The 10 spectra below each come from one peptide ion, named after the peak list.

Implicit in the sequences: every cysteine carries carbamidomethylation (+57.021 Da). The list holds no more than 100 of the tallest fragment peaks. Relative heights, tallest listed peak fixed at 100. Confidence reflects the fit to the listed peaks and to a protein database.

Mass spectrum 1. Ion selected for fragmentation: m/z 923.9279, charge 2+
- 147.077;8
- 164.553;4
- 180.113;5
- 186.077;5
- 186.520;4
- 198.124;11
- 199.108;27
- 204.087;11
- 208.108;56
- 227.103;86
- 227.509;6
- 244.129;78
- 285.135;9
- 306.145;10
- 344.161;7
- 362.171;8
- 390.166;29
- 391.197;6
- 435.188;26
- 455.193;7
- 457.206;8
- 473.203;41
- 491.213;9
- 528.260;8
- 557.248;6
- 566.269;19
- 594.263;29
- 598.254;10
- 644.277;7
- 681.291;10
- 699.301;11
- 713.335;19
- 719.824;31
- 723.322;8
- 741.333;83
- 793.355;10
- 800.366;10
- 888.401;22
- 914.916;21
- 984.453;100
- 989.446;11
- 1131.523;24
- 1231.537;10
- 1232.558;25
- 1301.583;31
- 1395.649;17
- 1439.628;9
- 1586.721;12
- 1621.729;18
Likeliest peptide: QPPEYTFPSGSGAHFPQ
Est. probability: 98%
Marked peaks:
- 984.453: y10+
- 227.103: y2-NH3+
- 244.129: y2+
- 208.108: b2-H2O+
- 1301.583: b13-H2O+
- 719.824: b14-H2O++
- 390.166: internal-PEY
- 435.188: b4-NH3+
- 1232.558: y12+
- 1131.523: y11+
- 914.916: precursor-H2O++
- 566.269: y11++
- 1621.729: y15+
- 1395.649: y13+
- 699.301: b6-NH3+
- 198.124: a2+
- 306.145: b3-NH3+
- 800.366: y8+
- 598.254: b5-NH3+
- 793.355: b15-H2O++
- 1231.537: b12-NH3+
- 285.135: internal-HF
- 1439.628: b14-NH3+
- 491.213: internal-PEYT
- 147.077: y1+
- 528.260: y4+
- 457.206: internal-PSGSGA
- 391.197: y3+

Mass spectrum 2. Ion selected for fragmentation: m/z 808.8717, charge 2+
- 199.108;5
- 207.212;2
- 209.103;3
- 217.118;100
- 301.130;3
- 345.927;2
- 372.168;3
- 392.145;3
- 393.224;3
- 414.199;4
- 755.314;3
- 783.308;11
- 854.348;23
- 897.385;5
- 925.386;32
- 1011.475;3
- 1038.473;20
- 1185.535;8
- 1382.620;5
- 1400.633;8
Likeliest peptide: GDFYYHAAIFGGTPT
Est. probability: 90%
Marked peaks:
- 217.118: y2+
- 925.386: b8+
- 854.348: b7+
- 1038.473: b9+
- 783.308: b6+
- 1185.535: b10+
- 1400.633: b13+
- 199.108: y2-H2O+
- 1382.620: b13-H2O+
- 897.385: a8+
- 414.199: y5-H2O+
- 755.314: a6+
- 393.224: internal-HAAI
- 372.168: internal-YHA
- 209.103: internal-HA
- 301.130: internal-YH

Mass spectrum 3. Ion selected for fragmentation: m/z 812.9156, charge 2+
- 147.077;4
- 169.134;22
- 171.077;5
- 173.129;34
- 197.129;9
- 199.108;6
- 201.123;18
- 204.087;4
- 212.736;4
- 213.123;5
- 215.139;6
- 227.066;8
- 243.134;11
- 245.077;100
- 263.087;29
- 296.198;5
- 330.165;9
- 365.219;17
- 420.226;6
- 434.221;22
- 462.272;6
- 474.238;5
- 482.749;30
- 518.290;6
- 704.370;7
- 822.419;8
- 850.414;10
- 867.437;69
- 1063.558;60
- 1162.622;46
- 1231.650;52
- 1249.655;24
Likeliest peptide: KSFVQNYPVVSIED
Est. probability: 99%
Marked peaks:
- 245.077: y2-H2O+
- 867.437: b7+
- 1063.558: b9+
- 1231.650: b11-H2O+
- 1162.622: b10+
- 173.129: internal-SI-CO
- 482.749: b8++
- 263.087: y2+
- 1249.655: b11+
- 434.221: b7++
- 169.134: internal-PV-CO
- 201.123: internal-SI
- 243.134: internal-IE
- 850.414: b7-NH3+
- 197.129: internal-PV
- 330.165: internal-SIE
- 704.370: b6+
- 215.139: internal-IE-CO
- 199.108: b2-NH3+
- 462.272: b4+
- 474.238: b8-NH3++
- 296.198: internal-PVV

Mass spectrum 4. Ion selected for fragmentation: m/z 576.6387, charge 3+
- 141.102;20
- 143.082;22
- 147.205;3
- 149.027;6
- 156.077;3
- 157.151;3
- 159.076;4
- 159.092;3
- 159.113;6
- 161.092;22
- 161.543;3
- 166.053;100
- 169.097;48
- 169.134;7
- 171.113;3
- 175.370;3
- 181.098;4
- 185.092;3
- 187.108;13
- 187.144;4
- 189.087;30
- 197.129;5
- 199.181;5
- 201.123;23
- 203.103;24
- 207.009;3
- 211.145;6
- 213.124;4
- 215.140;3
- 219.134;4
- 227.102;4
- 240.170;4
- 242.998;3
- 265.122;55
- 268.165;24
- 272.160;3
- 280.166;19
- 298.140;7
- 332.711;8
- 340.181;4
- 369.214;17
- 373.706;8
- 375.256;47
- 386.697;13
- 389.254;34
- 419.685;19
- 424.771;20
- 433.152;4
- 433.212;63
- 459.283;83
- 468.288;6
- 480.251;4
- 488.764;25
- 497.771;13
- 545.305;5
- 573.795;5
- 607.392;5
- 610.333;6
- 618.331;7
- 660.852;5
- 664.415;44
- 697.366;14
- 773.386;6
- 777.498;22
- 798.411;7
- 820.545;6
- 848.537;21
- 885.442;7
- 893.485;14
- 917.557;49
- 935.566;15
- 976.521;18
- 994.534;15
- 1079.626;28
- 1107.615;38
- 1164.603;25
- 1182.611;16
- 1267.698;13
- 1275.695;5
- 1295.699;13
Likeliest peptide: STPERLNSPVTIPAVM[Oxidation]
Est. probability: 90%
Marked peaks:
- 166.053: y1+
- 433.212: y4+
- 265.122: y2+
- 189.087: b2+
- 1164.603: b11-H2O+
- 268.165: internal-PAV
- 201.123: y2-CH4SO+
- 161.092: a2+
- 369.214: y4-CH4SO+
- 1182.611: b11+
- 697.366: internal-PERLNS
- 1295.699: b12+
- 1267.698: a12+
- 885.442: b8+
- 798.411: b7+
- 610.333: internal-PERLN
- 272.160: y3-CH4SO+

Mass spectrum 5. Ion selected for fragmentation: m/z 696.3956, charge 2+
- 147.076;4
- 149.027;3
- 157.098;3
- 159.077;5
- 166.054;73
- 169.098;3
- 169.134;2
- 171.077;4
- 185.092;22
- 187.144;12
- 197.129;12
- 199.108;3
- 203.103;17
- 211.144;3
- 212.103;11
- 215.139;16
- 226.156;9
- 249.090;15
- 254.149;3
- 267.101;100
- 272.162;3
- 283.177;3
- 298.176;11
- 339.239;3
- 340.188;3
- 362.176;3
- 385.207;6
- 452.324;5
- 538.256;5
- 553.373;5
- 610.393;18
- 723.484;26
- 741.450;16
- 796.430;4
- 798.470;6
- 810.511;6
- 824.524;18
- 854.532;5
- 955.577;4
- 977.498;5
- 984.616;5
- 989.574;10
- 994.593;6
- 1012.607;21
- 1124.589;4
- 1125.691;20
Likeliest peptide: LTTSPKLITGLTM[Oxidation]
Est. probability: 99%
Marked peaks:
- 267.101: y2+
- 166.054: y1+
- 185.092: internal-SP
- 1012.607: b10+
- 1125.691: b11+
- 610.393: internal-PKLITG
- 203.103: y2-CH4SO+
- 215.139: b2+
- 741.450: b7+
- 249.090: y2-H2O+
- 187.144: a2+
- 197.129: b2-H2O+
- 298.176: b3-H2O+
- 989.574: y9+
- 226.156: internal-PK
- 994.593: b10-H2O+
- 385.207: b4-H2O+
- 159.077: internal-TG
- 538.256: y5+
- 984.616: a10+
- 553.373: internal-PKLIT
- 452.324: internal-PKLI
- 854.532: b8+
- 955.577: b9+
- 157.098: internal-SP-CO
- 362.176: y3-H2O+
- 339.239: internal-PKL
- 272.162: internal-ITG
- 254.149: internal-ITG-H2O

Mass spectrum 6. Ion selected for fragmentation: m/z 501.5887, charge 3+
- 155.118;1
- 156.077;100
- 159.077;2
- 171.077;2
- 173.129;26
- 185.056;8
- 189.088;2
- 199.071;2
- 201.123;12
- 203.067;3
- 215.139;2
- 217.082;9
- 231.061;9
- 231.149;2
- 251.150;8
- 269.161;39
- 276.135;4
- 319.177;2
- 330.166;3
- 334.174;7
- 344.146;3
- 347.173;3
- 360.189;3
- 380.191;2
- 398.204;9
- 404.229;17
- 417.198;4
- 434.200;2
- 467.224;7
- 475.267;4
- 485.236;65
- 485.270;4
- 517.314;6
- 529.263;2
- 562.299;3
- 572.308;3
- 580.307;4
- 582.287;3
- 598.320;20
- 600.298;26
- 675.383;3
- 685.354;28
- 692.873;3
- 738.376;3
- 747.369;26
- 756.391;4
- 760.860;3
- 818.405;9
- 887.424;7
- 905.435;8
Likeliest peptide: DDLKGAFASLSELH
Est. probability: 99%
Marked peaks:
- 156.077: y1+
- 485.236: y4+
- 269.161: y2+
- 685.354: y6+
- 173.129: internal-SL-CO
- 600.298: b6+
- 747.369: b7+
- 598.320: y5+
- 404.229: internal-KGAF
- 201.123: internal-SL
- 217.082: internal-SE
- 231.061: b2+
- 398.204: y3+
- 818.405: b8+
- 251.150: y2-H2O+
- 905.435: b9+
- 887.424: b9-H2O+
- 334.174: y6-H2O++
- 467.224: y4-H2O+
- 417.198: internal-SLSE
- 276.135: internal-GAF
- 580.307: y11++
- 756.391: y7+
- 572.308: a6+
- 582.287: b6-H2O+
- 738.376: y7-H2O+
- 344.146: b3+
- 347.173: internal-GAFA
- 203.067: a2+
- 330.166: internal-LSE
- 529.263: b5+
- 380.191: y3-H2O+
- 189.088: internal-SE-CO
- 159.077: internal-AS
- 199.071: internal-SE-H2O

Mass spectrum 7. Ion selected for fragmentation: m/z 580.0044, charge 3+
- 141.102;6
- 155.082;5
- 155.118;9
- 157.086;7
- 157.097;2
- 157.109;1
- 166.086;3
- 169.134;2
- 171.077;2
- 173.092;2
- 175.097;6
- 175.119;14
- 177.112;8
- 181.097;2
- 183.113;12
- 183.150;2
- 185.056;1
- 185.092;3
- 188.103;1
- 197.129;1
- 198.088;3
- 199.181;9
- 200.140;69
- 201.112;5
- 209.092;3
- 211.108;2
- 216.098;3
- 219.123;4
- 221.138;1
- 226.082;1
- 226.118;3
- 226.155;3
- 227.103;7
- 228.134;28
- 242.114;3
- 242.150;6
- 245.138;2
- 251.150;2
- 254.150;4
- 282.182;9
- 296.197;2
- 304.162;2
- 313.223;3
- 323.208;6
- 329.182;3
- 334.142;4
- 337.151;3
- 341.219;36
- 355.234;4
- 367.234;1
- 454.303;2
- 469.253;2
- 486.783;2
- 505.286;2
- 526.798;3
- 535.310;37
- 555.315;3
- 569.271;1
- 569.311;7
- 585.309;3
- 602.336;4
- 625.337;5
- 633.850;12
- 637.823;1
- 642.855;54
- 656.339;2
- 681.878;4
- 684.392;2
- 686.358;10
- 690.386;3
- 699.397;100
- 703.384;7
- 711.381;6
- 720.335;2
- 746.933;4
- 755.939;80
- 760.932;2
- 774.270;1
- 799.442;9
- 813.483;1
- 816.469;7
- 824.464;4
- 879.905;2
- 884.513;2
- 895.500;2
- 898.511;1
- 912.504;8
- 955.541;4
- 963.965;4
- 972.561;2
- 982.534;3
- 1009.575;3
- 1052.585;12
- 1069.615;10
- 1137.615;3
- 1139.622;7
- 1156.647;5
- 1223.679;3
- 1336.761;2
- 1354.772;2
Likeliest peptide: NLLLQSPGVLTAARER
Est. probability: 99%
Marked peaks:
- 699.397: y13++
- 755.939: y14++
- 200.140: a2+
- 642.855: y12++
- 535.310: y10++
- 341.219: b3+
- 228.134: b2+
- 175.119: y1+
- 633.850: y12-H2O++
- 1052.585: y10-NH3+
- 1069.615: y10+
- 686.358: y6-NH3+
- 799.442: y7-NH3+
- 1139.622: y11-NH3+
- 816.469: y7+
- 703.384: y6+
- 242.150: internal-LQ
- 323.208: b3-H2O+
- 155.082: internal-PG
- 1156.647: y11+
- 602.336: y5+
- 254.150: internal-PGV
- 955.541: y9-NH3+
- 746.933: y14-H2O++
- 355.234: internal-LLQ
- 216.098: internal-QS
- 329.182: internal-LQS
- 242.114: internal-SPG
- 526.798: y10-NH3++
- 313.223: a3+
- 185.092: internal-SP
- 198.088: internal-QS-H2O
- 690.386: y13-H2O++
- 585.309: y5-NH3+
- 486.783: y9++
- 972.561: y9+
- 211.108: b2-NH3+
- 157.097: internal-GV
- 304.162: y2+
- 173.092: internal-TA
- 454.303: b4+
- 367.234: internal-PGVL
- 188.103: internal-QS-CO
- 157.109: y1-H2O+
- 898.511: y8-NH3+

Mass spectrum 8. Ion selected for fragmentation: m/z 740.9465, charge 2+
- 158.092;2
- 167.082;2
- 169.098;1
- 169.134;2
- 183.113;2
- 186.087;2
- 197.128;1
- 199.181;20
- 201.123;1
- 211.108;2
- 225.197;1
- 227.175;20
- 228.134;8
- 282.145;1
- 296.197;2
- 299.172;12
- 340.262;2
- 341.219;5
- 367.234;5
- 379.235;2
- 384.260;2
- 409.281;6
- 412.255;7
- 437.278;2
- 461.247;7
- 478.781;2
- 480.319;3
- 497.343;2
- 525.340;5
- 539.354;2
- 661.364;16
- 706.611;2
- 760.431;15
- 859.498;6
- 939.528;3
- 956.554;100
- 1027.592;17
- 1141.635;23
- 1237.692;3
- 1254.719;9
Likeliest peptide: LLLNAPVVSITQGR
Est. probability: 99%
Marked peaks:
- 956.554: y9+
- 1141.635: y11+
- 227.175: b2+
- 199.181: a2+
- 1027.592: y10+
- 661.364: y6+
- 760.431: y7+
- 299.172: internal-LNA
- 1254.719: y12+
- 228.134: internal-LN
- 412.255: internal-LLNA
- 461.247: y4+
- 859.498: y8+
- 525.340: b5+
- 367.234: internal-APVV
- 341.219: internal-LLN
- 939.528: y9-NH3+
- 1237.692: y12-NH3+
- 497.343: a5+
- 169.134: internal-PV-CO
- 296.197: internal-PVV
- 158.092: y1-NH3+
- 186.087: internal-NA
- 437.278: b4-NH3+
- 478.781: y9++
- 340.262: b3+
- 183.113: internal-SI-H2O
- 201.123: internal-SI
- 197.128: internal-PV
- 169.098: internal-AP

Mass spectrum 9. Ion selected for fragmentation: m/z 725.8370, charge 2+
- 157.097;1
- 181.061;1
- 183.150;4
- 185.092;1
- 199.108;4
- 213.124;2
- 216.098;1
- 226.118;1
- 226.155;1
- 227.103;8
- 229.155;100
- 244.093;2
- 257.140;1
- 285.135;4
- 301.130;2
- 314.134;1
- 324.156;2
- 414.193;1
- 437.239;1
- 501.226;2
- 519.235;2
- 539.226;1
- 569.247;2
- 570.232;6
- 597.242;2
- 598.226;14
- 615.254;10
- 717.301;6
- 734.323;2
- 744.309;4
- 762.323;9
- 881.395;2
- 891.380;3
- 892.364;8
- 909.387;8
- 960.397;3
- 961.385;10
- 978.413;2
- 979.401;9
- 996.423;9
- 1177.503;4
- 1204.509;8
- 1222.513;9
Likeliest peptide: QDAYHFFSPEPL
Est. probability: 99%
Marked peaks:
- 229.155: y2+
- 598.226: b5-NH3+
- 615.254: b5+
- 1222.513: b10+
- 996.423: b8+
- 762.323: b6+
- 979.401: b8-NH3+
- 227.103: internal-PE
- 892.364: b7-NH3+
- 909.387: b7+
- 1204.509: b10-H2O+
- 199.108: internal-PE-CO
- 744.309: b6-H2O+
- 285.135: internal-HF
- 891.380: b7-H2O+
- 324.156: internal-PEP
- 881.395: a7+
- 734.323: a6+
- 978.413: b8-H2O+
- 519.235: internal-AYHF
- 301.130: internal-YH
- 244.093: b2+
- 597.242: b5-H2O+
- 314.134: internal-SPE
- 437.239: y4-H2O+
- 157.097: internal-SP-CO
- 257.140: internal-HF-CO
- 185.092: internal-SP
- 216.098: a2+

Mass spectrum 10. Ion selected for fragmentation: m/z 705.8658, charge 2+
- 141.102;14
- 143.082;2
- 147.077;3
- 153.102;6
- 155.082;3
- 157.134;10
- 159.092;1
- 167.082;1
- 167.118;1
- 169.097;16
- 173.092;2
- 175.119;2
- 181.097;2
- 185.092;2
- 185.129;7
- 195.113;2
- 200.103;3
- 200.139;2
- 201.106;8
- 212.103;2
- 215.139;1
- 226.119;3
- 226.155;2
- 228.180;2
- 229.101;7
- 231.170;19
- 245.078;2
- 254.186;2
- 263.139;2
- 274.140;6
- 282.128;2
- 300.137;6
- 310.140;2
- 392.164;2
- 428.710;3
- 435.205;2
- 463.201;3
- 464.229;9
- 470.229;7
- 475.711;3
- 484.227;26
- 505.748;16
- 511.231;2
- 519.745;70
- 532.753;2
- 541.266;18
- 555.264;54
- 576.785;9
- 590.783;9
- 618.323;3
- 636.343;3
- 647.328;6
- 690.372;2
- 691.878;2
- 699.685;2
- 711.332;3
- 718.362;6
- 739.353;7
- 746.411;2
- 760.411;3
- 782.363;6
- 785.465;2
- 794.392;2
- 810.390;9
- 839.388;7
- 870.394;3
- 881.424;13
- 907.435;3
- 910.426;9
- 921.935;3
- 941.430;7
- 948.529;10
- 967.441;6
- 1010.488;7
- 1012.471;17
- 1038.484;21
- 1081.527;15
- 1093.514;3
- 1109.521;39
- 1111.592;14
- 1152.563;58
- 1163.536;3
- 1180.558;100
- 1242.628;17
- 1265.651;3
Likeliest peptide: APMYYRGAQAAIV
Est. probability: 99%
Marked peaks:
- 1180.558: b11+
- 519.745: b9++
- 1152.563: a11+
- 555.264: b10++
- 1109.521: b10+
- 1038.484: b9+
- 231.170: y2+
- 1242.628: y11+
- 169.097: b2+
- 1081.527: a10+
- 141.102: a2+
- 1111.592: y10+
- 948.529: y9+
- 157.134: internal-AI-CO
- 590.783: b11++
- 910.426: b8+
- 201.106: internal-PM-CO
- 185.129: internal-AI
- 1010.488: a9+
- 839.388: b7+
- 229.101: internal-PM
- 300.137: b3+
- 647.328: b12++
- 782.363: b6+
- 463.201: b4+
- 1163.536: b11-NH3+
- 200.103: internal-AQ
- 711.332: internal-PMYYR
- 282.128: b3-H2O+
- 785.465: y8+
- 392.164: internal-PMY
- 435.205: a4+
- 511.231: b9-NH3++
- 143.082: internal-AA

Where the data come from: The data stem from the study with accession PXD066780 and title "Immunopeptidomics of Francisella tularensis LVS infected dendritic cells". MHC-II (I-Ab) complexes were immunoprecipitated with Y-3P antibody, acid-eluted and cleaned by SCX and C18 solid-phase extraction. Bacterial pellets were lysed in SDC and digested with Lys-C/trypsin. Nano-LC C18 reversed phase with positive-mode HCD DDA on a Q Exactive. Digestion protocol: none (no protease). These spectra were measured on Q Exactive.